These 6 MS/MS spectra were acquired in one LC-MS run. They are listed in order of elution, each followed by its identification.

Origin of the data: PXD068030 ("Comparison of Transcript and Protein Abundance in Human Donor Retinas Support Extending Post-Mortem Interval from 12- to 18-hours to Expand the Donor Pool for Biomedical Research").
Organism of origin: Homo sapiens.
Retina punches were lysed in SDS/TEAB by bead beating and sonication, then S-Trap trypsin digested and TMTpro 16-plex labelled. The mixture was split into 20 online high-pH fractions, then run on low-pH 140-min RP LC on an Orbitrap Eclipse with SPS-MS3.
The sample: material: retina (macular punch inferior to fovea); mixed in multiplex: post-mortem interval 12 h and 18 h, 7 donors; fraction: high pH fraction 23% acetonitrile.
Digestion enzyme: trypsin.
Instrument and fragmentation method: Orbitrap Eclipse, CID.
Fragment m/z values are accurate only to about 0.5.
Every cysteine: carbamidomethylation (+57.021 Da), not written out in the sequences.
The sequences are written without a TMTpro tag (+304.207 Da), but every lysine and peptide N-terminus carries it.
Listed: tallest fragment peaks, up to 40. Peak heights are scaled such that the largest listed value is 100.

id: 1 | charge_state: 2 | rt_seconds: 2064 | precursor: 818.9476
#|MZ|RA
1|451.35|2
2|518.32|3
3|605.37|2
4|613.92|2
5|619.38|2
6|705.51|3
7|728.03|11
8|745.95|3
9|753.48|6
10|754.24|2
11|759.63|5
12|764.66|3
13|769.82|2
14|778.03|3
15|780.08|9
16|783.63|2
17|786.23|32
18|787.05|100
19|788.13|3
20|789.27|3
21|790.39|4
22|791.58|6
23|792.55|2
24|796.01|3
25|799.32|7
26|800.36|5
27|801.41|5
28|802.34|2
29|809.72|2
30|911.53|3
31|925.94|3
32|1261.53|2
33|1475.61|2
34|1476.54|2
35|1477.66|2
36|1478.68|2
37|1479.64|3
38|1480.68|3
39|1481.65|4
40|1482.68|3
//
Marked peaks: 451.35 [y1 +K], 1261.53 [y8], 518.32 [b3 +AAA], 619.38 [b4 +T], 911.53 [b6 +YE]
Proposed peptide: AAATYEQM(+15.99)K
Reliability: 90%
Calculated mass: 1635.8787 Da
Observed mass: 1635.881 Da

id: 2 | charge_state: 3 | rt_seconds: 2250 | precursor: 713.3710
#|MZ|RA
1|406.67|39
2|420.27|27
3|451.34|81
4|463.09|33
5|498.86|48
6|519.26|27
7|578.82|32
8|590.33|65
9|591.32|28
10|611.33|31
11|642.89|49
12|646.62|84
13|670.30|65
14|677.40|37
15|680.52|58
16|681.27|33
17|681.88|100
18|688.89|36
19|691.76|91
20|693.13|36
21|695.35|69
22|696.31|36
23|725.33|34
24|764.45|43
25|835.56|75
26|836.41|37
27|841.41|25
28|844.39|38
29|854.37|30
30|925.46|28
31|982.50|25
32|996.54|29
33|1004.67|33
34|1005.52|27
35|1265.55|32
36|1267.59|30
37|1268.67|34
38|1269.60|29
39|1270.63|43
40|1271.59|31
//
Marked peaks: 451.34 [y1 +K], 611.33 [y2 +C], 725.33 [y3 +N], 854.37 [y4 +E], 982.50 [y5 +Q], 406.67 [b4++], 925.46 [b5 +L], 996.54 [b6 +A], 498.86 [b6++], 578.82 [b7++ +C], 642.89 [b8++ +Q], 764.45 [b10++ +EN], 844.39 [b11++ +C], 1267.59 [b8-NH3]
Proposed peptide: HQELLACQENCK
Reliability: 99%
Calculated mass: 2137.0905 Da
Observed mass: 2137.091 Da

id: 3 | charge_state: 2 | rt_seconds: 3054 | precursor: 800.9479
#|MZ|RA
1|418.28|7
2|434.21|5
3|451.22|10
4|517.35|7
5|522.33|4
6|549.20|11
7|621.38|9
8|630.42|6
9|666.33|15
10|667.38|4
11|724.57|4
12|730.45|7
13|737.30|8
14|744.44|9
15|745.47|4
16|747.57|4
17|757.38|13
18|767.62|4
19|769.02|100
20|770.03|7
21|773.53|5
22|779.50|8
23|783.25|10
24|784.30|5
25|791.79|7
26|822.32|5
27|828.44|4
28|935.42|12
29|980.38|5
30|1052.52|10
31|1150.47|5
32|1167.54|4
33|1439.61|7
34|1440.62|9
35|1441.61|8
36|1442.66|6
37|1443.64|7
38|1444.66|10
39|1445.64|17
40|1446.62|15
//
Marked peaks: 451.22 [y1 +K], 522.33 [y2 +A], 666.33 [y4 +GS], 779.50 [y5 +L], 1052.52 [y7 +CL], 1167.54 [y8 +D], 549.20 [b2 +ED], 822.32 [b4 +CL], 935.42 [b5 +L], 1150.47 [b8 +GSA], 791.79 [p-H2O++], 667.38 [y4 isotope]
Proposed peptide: EDCLLGSAK
Reliability: 99%
Calculated mass: 1599.8787 Da
Observed mass: 1599.881 Da

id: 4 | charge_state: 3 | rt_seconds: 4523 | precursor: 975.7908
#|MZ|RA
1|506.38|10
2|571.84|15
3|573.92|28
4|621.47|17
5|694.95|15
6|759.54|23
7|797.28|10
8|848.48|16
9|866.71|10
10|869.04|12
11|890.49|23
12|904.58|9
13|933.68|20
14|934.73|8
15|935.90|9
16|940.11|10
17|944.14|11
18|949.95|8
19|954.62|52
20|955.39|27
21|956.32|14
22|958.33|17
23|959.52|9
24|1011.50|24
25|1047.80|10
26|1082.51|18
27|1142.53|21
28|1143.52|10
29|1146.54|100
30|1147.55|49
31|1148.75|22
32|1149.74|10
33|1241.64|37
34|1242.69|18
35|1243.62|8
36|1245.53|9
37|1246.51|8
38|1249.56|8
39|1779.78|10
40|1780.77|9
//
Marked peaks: 1146.54 [y10], 573.92 [y10++], 1245.53 [y11 +V], 848.48 [b5], 1011.50 [b6 +Y], 1142.53 [b7 +M], 571.84 [b7++], 1241.64 [b8 +V], 694.95 [b9++ +M(+15.99)], 759.54 [b10++ +E], 1779.78 [b12 +YV], 890.49 [b12++], 506.38 [a2 or b6++], 621.47 [b3 or b8++], 958.33 [y16++ or b14-H2O++], 1143.52 [b7 isotope], 1147.55 [y10 isotope], 1242.69 [b8 isotope], 1246.51 [y11 isotope], 1780.77 [b12 isotope]
Proposed peptide: DNSNLYMVM(+15.99)EYVPGGEM(+15.99)FSHLR
Reliability: 90%
Calculated mass: 2924.3468 Da
Observed mass: 2924.351 Da

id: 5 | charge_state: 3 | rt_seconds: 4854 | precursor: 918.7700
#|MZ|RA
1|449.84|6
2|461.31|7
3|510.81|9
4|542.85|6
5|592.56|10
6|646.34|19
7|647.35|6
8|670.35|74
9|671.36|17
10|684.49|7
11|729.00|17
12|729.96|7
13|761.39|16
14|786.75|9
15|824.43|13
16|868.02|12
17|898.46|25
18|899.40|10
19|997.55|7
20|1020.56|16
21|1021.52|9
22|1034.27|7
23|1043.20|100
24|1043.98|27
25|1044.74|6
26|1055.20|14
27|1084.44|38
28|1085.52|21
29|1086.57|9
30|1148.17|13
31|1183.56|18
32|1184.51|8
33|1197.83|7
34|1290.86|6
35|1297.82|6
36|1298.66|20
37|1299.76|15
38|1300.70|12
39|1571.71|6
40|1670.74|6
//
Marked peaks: 646.34 [y5], 761.39 [y6 +D], 898.46 [y7 +H], 449.84 [y7++], 1084.44 [y8 +W], 542.85 [y8++], 1183.56 [y9 +V], 729.00 [y11++ +CL], 868.02 [y13++ +YD], 1043.20 [y17++], 670.35 [b3 +YSD], 824.43 [b5 +PG], 461.31 [b6++ +P], 1020.56 [b7 +V], 510.81 [b7++], 1298.66 [b9 +YD], 1670.74 [b12 +CLV], 997.55 [b14++ +WH], 1055.20 [b15++ +D], 1148.17 [b17++ +GE], 1197.83 [b18++ +V], 1290.86 [b19++ +W], 592.56 [y9++ or b8++], 786.75 [y12++ or b11++], 647.35 [y5 isotope], 671.36 [b3 isotope], 899.40 [y7 isotope], 1021.52 [b7 isotope], 1085.52 [y8 isotope], 1184.51 [y9 isotope], 1299.76 [b9 isotope]
Proposed peptide: YSDPGPVYDCLVWHDGEVWR
Reliability: 99%
Calculated mass: 2753.2869 Da
Observed mass: 2753.288 Da

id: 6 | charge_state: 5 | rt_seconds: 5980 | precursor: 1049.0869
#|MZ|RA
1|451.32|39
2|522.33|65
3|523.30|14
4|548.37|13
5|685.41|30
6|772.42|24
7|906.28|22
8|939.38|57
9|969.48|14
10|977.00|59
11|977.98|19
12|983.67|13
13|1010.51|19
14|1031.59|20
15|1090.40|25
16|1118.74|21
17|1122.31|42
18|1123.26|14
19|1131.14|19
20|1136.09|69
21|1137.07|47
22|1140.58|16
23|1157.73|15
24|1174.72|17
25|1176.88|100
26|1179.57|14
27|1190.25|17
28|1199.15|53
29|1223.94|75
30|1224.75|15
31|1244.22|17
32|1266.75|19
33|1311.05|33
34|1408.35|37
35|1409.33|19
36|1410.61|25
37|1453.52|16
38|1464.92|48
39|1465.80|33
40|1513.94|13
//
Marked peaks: 451.32 [y1 +K], 522.33 [y2 +A], 685.41 [y3 +Y], 772.42 [y4 +S], 1157.73 [y17++], 969.48 [b5], 1122.31 [b13++], 1179.57 [b14++ +D], 1244.22 [b15++ +E], 1408.35 [b18++ +NDV], 1464.92 [b19++ +I], 523.30 [y2 isotope]
Proposed peptide: TCNCETEDYGEKFDENDVITCFANFESDEVELSYAK
Reliability: 90%
Calculated mass: 5240.3882 Da
Observed mass: 5240.398 Da